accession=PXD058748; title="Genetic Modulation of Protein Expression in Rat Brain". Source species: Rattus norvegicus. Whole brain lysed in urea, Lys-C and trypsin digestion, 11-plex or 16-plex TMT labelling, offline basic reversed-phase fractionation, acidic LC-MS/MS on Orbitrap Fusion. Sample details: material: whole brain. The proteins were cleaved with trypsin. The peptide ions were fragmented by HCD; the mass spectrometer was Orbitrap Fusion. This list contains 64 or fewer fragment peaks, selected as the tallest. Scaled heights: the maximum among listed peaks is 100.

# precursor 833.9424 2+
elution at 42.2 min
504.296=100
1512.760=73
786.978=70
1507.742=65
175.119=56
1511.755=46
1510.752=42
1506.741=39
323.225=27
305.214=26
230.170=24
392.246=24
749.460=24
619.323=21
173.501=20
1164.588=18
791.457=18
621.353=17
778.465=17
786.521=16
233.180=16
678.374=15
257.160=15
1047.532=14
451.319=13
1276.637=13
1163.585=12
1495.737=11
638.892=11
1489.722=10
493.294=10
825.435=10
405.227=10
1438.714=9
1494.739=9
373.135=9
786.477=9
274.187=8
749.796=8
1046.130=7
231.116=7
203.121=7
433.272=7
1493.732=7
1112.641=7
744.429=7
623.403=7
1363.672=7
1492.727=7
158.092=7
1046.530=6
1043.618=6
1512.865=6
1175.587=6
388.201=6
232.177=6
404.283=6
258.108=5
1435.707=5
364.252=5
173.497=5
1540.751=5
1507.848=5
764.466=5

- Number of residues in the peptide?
  Its length is 12 residues.

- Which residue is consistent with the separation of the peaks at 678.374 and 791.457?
  For a gap of 113.083, the match is leucine or isoleucine (L/I), with residue mass 113.084.

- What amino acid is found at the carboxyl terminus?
  Arginine, i.e. R.

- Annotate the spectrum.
  158.092 (y1-NH3), 175.119 (y1), 257.160 (y2-NH3), 274.187 (y2), 305.214 (whole tag), 364.252 (a1), 373.135 (internal QED), 388.201 (y3-NH3), 392.246 (b1), 405.227 (y3), 493.294 (b2), 504.296 (y4), 619.323 (y5), 621.353 (b3), 678.374 (b4), 791.457 (b5), 825.435 (precursor-NH3 2+), 1046.530 (y9), 1163.585 (b8)

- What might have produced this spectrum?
  [TMTpro]-STQGLQEDVMVR (99%)

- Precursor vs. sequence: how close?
  The calculated m/z is 833.9413, so the error is +1.3 ppm.

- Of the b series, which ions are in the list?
  b1, b2, b3, b4, b5 and b8.